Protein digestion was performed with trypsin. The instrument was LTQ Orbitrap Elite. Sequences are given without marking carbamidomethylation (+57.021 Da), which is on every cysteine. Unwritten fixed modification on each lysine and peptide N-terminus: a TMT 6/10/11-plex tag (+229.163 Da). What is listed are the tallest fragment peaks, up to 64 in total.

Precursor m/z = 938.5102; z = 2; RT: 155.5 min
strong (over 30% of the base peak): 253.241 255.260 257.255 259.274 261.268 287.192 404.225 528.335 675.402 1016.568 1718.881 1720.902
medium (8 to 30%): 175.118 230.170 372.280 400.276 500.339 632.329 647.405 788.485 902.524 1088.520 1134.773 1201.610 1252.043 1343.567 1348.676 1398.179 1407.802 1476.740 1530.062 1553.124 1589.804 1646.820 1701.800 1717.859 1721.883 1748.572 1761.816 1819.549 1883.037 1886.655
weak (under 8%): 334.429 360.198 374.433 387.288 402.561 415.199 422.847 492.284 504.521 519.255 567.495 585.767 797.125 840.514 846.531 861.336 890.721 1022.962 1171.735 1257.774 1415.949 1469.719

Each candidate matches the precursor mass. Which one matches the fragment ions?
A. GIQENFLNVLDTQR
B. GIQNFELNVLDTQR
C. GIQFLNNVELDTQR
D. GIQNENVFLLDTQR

C, i.e. GIQFLNNVELDTQR.

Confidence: 0.99
Identified fragments: 175.118 (y1), 404.225 (y3), 519.255 (y4), 632.329 (y5), 1088.520 (y9), 1201.610 (y10), 1348.676 (y11), 1476.740 (y12), 1589.804 (y13), 287.192 (b1), 400.276 (b2), 528.335 (b3), 675.402 (b4), 788.485 (b5), 902.524 (b6), 1016.568 (b7), 372.280 (a2), 500.339 (a3), 647.405 (a4), 230.170 (cleaved tag)